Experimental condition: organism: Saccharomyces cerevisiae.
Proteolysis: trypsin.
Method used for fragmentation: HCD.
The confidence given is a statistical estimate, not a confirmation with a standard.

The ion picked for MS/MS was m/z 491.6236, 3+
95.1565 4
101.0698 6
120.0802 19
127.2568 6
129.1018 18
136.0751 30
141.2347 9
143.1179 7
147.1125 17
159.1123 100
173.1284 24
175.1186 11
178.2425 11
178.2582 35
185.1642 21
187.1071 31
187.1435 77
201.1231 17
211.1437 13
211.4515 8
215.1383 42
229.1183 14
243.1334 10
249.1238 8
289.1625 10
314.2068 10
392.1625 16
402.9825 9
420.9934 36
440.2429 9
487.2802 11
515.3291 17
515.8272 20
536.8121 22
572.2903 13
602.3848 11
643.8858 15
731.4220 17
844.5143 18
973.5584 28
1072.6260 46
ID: SVTIVELEDVLKK [99%]
Modified residues: none | Elemental formula: C66H117N15O22 | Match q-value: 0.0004
Identified fragments: {"129.1018": "y(1)-H2O+", "147.1125": "y(1)+", "159.1123": "a(2)+", "187.1071": "b(2)+", "314.2068": "int. VTI", "487.2802": "y(8)++", "536.8121": "y(9)++", "602.3848": "y(5)+", "643.8858": "y(11)++", "731.4220": "y(6)+", "844.5143": "y(7)+", "973.5584": "y(8)+", "1072.6260": "y(9)+"}